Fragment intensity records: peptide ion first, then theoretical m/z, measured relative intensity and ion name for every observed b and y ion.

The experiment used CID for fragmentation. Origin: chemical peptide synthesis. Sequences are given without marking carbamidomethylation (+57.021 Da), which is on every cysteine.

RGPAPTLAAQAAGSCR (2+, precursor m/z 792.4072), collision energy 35
[1427.706,999] (y15)
[1105.542,801] (y11)
[1202.595,626] (y12)
[963.537,549] (b10)
[1370.685,527] (y14)
[1034.574,516] (b11)
[764.441,428] (b8)
[835.478,340] (b9)
[1162.633,318] (b13)
[820.373,307] (y8)
[891.410,307] (y9)
[1409.695,285] (b15)
[382.220,274] (b4)
[1249.665,274] (b14)
[693.404,263] (b7)
[1004.494,263] (y10)
[621.277,241] (y6)
[749.336,220] (y7)
[517.791,198] (b11^2)
[714.357,198] (y15^2)
[479.272,187] (b5)
[550.240,165] (y5)
[580.320,143] (b6)
[418.243,121] (b9^2)
[482.272,88] (b10^2)
[335.150,77] (y2)
[601.801,66] (y12^2)
[1273.632,66] (y13)
[422.182,55] (y3)
[581.820,55] (b13^2)
[705.351,55] (b15^2)
[311.183,44] (b3)
[502.751,44] (y10^2)
[553.275,44] (y11^2)
[685.846,44] (y14^2)
[446.209,33] (y9^2)
[625.336,33] (b14^2)
[637.320,33] (y13^2)
[410.690,22] (y8^2)

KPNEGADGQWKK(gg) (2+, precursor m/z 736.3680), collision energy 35
[760.410,999] (y5)
[672.321,939] (y11^2)
[575.330,849] (y3)
[712.326,839] (b7)
[1083.485,500] (b10)
[1211.580,480] (b11)
[261.156,340] (y1)
[1246.581,340] (y10)
[703.389,290] (y4)
[597.299,270] (b6)
[1003.496,260] (y8)
[897.406,250] (b9)
[389.251,240] (y2)
[1132.538,160] (y9)
[623.794,150] (y10^2)
[1343.634,100] (y11)
[875.437,90] (y6)
[226.155,80] (b2)
[469.241,70] (b4)
[946.474,70] (y7)
[542.246,50] (b10^2)
[566.773,50] (y9^2)
[769.348,40] (b8)
[606.294,30] (b11^2)
[385.177,20] (b8^2)
[502.251,20] (y8^2)
[526.262,20] (b5)

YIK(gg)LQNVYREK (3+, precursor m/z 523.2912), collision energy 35
[646.359,999] (y9^2)
[646.859,729] (b9^2)
[595.320,220] (y4)
[702.902,200] (y10^2)
[468.749,100] (y7^2)
[277.155,80] (b2)
[694.388,60] (y5)
[711.380,50] (b10^2)
[808.431,50] (y6)
[404.719,40] (y6^2)
[487.277,40] (b7^2)
[760.435,30] (b5)
[347.698,20] (y5^2)
[432.257,20] (y3)
[437.743,20] (b6^2)
[632.377,20] (b4)
[874.478,20] (b6)
[298.164,10] (y4^2)

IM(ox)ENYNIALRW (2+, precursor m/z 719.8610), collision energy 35
[617.816,999] (b10^2)
[545.319,959] (y4)
[1178.595,769] (y9)
[361.198,559] (y2)
[894.403,390] (b7)
[772.446,360] (y6)
[1078.524,350] (b9)
[474.282,330] (y3)
[663.319,300] (y10^2)
[658.404,260] (y5)
[667.276,200] (b5)
[1049.553,180] (y8)
[935.510,170] (y7)
[965.440,170] (b8)
[261.127,140] (b2)
[781.319,130] (b6)
[504.212,110] (b4)
[589.801,80] (y9^2)
[390.169,70] (b3)
[1234.625,70] (b10)
[525.280,20] (y8^2)
[329.705,10] (y5^2)
[468.259,10] (y7^2)